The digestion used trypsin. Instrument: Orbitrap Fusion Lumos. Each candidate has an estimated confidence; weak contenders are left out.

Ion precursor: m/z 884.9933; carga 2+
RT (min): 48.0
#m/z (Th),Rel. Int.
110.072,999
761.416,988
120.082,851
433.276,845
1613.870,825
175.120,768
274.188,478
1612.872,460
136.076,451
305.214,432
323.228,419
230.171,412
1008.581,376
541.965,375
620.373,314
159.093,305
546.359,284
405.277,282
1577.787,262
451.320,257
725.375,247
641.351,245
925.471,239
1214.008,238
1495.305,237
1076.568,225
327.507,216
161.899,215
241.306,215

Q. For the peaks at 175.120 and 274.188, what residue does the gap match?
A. The step is 99.068; valine (V) has residue mass 99.068 and matches it.

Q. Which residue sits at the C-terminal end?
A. The residue is arginine (R).

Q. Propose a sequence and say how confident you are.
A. [TMTpro]-QLFSIDVTTGEVR (0.99)

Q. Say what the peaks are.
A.
  175.120 y1
  274.188 y2
  761.416 y7
  1076.568 y10
  433.276 b1
  546.359 b2
  1008.581 b6
  405.277 a1
  120.082 imm. F
  305.214 cleaved tag

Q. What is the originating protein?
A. Protocadherin alpha C2 (Pcdhac2, Q91Y09), residues 305 to 317.

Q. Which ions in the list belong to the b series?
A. b1, b2 and b6.

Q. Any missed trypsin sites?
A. It has none.